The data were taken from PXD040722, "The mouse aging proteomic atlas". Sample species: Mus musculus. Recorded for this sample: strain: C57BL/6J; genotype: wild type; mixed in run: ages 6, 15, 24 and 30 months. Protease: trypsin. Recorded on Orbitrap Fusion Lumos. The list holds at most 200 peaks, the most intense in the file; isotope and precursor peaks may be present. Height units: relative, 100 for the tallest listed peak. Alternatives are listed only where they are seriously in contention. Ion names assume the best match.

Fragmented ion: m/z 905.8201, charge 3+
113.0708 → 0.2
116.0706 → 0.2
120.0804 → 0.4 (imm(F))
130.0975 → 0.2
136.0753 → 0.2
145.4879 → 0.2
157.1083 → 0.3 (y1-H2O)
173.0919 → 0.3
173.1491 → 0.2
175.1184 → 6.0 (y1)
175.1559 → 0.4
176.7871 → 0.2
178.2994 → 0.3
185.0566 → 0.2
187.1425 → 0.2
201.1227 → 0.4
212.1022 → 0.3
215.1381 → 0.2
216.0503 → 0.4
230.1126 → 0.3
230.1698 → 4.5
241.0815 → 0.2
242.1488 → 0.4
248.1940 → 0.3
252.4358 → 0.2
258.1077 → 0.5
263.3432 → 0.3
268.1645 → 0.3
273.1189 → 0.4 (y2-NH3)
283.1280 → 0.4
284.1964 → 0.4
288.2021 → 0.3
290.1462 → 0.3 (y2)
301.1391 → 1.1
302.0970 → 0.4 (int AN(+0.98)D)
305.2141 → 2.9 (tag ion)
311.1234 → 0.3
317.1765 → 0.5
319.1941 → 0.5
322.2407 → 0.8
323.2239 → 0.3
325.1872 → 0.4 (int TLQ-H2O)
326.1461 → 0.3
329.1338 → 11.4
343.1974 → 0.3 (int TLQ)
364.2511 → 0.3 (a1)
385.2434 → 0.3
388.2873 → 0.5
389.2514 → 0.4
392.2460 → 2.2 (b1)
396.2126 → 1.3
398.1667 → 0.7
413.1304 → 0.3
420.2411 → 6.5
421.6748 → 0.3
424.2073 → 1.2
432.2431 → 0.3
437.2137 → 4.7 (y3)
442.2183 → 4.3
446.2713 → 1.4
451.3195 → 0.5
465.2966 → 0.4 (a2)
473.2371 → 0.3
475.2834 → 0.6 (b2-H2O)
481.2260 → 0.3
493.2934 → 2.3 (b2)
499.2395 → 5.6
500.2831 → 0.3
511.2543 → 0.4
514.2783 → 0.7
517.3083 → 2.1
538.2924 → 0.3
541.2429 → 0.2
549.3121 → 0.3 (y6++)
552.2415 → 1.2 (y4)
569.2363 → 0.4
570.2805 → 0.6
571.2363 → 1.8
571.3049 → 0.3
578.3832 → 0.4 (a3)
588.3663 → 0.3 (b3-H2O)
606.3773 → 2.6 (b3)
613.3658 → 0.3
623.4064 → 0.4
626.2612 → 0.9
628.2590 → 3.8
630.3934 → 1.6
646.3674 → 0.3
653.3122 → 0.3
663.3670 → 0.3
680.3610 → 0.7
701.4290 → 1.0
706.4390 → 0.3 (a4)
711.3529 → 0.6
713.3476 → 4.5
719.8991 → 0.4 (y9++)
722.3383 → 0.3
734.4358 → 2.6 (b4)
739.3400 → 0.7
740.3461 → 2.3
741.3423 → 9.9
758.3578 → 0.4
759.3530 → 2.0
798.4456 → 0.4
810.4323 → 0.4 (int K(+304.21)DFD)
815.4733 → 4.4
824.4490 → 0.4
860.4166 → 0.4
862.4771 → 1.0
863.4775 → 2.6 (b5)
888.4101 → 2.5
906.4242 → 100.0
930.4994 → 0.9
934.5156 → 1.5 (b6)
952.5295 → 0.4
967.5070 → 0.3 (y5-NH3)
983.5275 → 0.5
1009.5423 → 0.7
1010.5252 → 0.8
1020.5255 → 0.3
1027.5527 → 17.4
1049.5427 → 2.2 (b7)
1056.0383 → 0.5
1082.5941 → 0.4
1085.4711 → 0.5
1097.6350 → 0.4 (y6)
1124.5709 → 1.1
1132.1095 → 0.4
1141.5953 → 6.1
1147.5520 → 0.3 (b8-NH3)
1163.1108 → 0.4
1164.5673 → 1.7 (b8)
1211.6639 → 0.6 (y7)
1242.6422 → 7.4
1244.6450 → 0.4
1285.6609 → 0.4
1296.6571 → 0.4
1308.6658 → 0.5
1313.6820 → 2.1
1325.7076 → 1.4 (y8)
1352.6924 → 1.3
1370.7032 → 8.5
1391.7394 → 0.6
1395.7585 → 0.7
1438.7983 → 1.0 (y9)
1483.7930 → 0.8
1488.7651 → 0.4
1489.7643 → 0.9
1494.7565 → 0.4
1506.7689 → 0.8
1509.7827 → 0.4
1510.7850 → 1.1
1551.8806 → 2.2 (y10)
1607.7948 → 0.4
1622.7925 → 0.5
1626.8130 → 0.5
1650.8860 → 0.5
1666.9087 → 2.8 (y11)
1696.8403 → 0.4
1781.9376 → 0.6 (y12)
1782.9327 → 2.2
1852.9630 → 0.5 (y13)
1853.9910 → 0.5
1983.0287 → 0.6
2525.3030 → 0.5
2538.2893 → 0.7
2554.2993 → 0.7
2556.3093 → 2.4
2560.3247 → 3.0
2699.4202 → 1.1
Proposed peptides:
1. (+304.21)-STLQEAN(+0.98)DILNNLK(+304.21)DFDR, 99%
Modified residues: a TMTpro tag on the N-terminus, deamidation on N7 and a TMTpro tag on K14
Monoisotopic mass: 2714.4372 Da
Precursor error: +0.5 ppm
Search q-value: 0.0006
Taxon: Mus musculus
Observed mass: 2714.438 Da